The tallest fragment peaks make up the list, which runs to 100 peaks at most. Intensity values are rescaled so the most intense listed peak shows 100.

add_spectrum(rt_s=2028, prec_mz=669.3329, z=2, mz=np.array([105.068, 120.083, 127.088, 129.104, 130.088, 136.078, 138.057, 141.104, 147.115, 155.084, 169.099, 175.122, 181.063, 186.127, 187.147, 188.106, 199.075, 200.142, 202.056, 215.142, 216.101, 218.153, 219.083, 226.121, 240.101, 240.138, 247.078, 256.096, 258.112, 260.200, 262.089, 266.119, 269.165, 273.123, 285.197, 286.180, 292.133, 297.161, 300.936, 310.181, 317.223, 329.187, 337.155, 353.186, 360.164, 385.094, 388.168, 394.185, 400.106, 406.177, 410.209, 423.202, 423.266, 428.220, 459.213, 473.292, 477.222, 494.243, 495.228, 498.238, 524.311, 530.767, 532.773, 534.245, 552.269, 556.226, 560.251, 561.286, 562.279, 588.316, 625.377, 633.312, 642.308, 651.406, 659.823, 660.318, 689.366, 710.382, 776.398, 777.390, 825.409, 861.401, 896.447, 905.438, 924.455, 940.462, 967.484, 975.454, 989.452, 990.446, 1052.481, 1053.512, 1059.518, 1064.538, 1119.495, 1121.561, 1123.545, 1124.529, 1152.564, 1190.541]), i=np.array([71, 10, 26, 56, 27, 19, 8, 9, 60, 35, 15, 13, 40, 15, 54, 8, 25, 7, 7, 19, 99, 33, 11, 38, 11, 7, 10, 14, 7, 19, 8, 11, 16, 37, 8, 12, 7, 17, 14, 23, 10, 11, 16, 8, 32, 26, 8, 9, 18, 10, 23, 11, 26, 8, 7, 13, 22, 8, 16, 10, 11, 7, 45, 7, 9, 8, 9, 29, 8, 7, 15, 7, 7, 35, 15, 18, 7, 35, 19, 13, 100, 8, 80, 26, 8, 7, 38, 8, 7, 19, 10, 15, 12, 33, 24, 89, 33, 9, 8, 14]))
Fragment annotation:
- 175.122: y1
- 473.292: y4
- 588.316: y5
- 689.366: y6
- 776.398: y7
- 905.438: y8
- 1052.481: y9
- 215.142: b2
- 286.180: b3
- 1059.518: y10-CH4SO
- 187.147: a2
- 660.318: prec-H2O++
Matches:
- TIAM[Oxidation]ESTDGLQR (90%)
Modified residues: oxidation on M4
Calculated mass: 1336.6293 Da
Mass error: +16.4 ppm
Share of listed intensity explained: 10%
Cleavages seen: 8 of 11
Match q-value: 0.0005
Order not shown by the fragments: T1-I2, G9-Q11

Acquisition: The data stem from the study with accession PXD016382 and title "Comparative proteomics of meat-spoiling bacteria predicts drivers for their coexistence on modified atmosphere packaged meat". Sample details: material: bacterial cells; medium: meat simulation medium; time: exponential growth phase. The enzyme used for digestion was trypsin. Setup: Q Exactive HF-X, HCD.